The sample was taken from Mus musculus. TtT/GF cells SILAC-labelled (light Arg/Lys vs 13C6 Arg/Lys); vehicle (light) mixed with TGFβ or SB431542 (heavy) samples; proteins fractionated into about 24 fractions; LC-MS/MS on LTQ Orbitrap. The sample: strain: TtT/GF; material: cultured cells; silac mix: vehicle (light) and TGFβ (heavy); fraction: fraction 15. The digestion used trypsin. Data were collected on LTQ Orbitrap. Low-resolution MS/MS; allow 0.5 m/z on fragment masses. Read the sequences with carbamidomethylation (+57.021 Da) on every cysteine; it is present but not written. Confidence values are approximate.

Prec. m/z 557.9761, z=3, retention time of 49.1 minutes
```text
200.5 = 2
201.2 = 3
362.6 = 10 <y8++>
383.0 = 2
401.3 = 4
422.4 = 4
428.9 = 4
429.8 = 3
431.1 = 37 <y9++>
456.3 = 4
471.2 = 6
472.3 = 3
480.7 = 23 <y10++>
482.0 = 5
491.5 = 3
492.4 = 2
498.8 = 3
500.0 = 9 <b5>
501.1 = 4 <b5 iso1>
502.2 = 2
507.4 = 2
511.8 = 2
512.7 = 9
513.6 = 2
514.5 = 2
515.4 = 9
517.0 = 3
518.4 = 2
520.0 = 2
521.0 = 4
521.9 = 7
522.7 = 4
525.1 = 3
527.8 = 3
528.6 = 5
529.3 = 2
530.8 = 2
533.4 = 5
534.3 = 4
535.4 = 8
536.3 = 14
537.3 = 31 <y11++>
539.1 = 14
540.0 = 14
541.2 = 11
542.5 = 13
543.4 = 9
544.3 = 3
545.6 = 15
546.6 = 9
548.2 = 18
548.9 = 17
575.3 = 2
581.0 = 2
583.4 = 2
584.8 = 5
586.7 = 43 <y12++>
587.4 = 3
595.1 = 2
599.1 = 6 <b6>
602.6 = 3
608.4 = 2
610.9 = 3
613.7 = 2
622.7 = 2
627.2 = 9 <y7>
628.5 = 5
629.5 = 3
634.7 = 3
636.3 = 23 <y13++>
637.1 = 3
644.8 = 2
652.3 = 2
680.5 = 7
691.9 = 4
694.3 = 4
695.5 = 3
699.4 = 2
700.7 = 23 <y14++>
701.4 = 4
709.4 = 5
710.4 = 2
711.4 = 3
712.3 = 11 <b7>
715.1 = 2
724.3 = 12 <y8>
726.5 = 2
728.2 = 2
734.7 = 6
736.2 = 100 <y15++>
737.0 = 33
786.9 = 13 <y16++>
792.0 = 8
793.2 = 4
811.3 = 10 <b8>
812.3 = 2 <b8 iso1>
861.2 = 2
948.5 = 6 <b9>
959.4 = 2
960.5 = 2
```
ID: VTAEVVLVHPGGGSTSR[+6.0201]
Confidence: very high, 99%
Not ruled out: none
Modified residues: a heavy SILAC label on R17
Elemental formula: C65[13C]6H120N22O24
Precursor error: +1.1 ppm
Matched intensity: 48%
Bond coverage: 10 of 16
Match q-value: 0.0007
Protein: Dolichyl-diphosphooligosaccharide--protein glycosyltransferase subunit 1 (Rpn1, Q91YQ5)
Precursor neutral mass: 1670.906 Da